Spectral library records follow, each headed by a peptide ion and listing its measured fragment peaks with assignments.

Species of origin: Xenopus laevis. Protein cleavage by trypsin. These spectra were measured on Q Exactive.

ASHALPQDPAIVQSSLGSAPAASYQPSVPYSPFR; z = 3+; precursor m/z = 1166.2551
240.134 93 APA internal
260.114 29
278.125 36 b(3)-H2O
282.181 68 ALP internal
284.124 38 DPA internal
292.129 32 YQ internal
296.135 122 b(3)
304.176 26 y(2)-H2O
309.156 55
322.187 27 y(2)
324.122 36
327.166 57 SAPA internal
339.175 30 a(4)
341.145 270 PQD internal
348.156 26 PYS internal
353.254 26
367.172 222 b(4)
381.251 47 PAIV internal
397.209 27 DPAI internal
401.181 29
402.216 65 y(3)-NH3
409.221 28 SHAL internal
419.241 107 y(3)
452.261 65 a(5)
462.241 63 b(5)-H2O
472.218 36
480.256 287 b(5)
489.247 34 y(4)-NH3
490.232 31 PAASY internal
494.746 38 b(10)++
506.273 87 y(4)
507.267 42
509.236 83 PQDPA internal
509.309 28 PAIVQ internal
551.290 40 b(11)++
594.326 37
600.278 25
618.288 97 PAASYQ internal
622.319 111 PQDPAI internal
705.369 30 b(7)
706.361 26
721.387 69
749.362 73 y(6)-NH3
766.388 999 y(6)
820.394 143 b(8)
849.447 37
865.455 40 y(7)
952.487 41 y(8)
988.484 86 b(10)
1032.523 28 y(9)-NH3
1049.540 636 y(9)
1101.568 130 b(11)
1160.577 54 b(24)++
1177.599 97 y(10)
1200.635 75 b(12)
1328.696 29 b(13)
1340.663 86 y(11)
1427.694 108 y(12)
1498.731 48 y(13)
1499.734 50 y(13) iso1
1666.824 342 y(15)
1830.936 28 b(19)
1831.932 36 b(19) iso1
1881.914 35 y(18)
ID confidence: 0.99

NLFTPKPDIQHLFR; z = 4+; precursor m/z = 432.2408
120.081 364 imm F
129.102 312
130.065 45
130.086 25
131.070 41
133.086 999
136.076 56
138.091 19
141.102 39
143.118 102
147.113 32
155.118 46
158.092 23 y(1)-NH3
159.092 33
171.113 32
173.129 23
175.097 22
175.119 125 y(1)
176.107 95
177.112 351
178.053 24
181.097 19
183.113 60
185.092 22
200.139 122 a(2)
201.123 34
204.134 77
208.953 86
210.025 17
210.950 117
213.087 68
221.136 60
226.154 73
233.165 68
239.148 26
251.150 24
261.159 31
265.165 25
271.145 27
283.174 33
286.668 23 y(4)++
309.189 20 TPK-H2O internal
313.154 20
319.160 48
320.917 18
322.187 76 y(2)
322.915 21
327.201 40 TPK internal
341.148 28
360.231 23
371.230 46
415.254 240
435.271 80 y(3)
513.279 62 y(8)++
545.331 25
572.330 99 y(4)
683.355 18 y(5)-NH3
692.395 35
699.310 21
700.393 48 y(5)
813.471 42 y(6)
814.463 19
928.477 18
1025.550 66 y(8)
ID confidence: 0.99

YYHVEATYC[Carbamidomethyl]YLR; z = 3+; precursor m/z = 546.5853
116.016 31
116.070 32
119.049 133
120.081 299
126.831 22
129.102 314
130.086 44
131.070 34
133.043 146 imm C(cam)
133.085 164
136.065 43
136.076 999 imm Y
145.764 22
147.112 25
155.070 35
158.092 33 y(1)-NH3
159.091 44
160.043 113
175.097 26
175.119 328 y(1)
178.053 57
181.096 50
187.144 48
202.086 31
210.026 26
237.135 56 HV internal
253.176 23
288.203 61 y(2)
296.105 35 YC[Carbamidomethyl]-CO internal
301.130 41 YH internal
324.099 45 YC[Carbamidomethyl] internal
408.226 28
445.565 29
451.268 210 y(3)
464.193 110 b(3)
540.278 25
594.280 29
611.296 264 y(4)
630.371 27
683.314 25
692.306 34 b(5)
695.864 32
774.356 44 y(5)
846.362 35
1078.859 30
1348.346 30
1419.873 27
ID confidence: 0.99

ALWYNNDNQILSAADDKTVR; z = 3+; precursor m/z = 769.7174
159.077 115
159.092 999 imm W
160.043 111
167.081 99
169.098 100
169.134 100
171.113 165
173.129 350
175.119 474 y(1)
178.053 253
181.097 243
183.113 125
183.149 121
185.093 90
185.129 175 b(2)
185.165 108
186.087 217
186.123 141
195.075 91
195.112 103
197.129 214
199.072 127
199.108 176
199.181 90
201.124 156
210.026 228
212.103 145
213.087 124
215.139 122
226.119 174
226.154 139
227.102 137
228.134 159
232.141 173
233.092 228
240.098 114
240.134 134
241.093 95
246.156 189
252.036 134
254.152 117
258.144 103
270.108 116
278.113 129
282.145 99
283.143 106
305.130 121
322.155 93
331.210 94
369.140 150
369.186 99
503.330 232 y(4)
618.358 207 y(5)
733.390 127 y(6)
763.402 105
804.423 153 y(7)
822.386 90
875.458 153 y(8)
919.427 144
962.492 359 y(9)
1075.574 353 y(10)
1099.584 106
1108.589 133
1188.667 143 y(11)
ID confidence: 0.99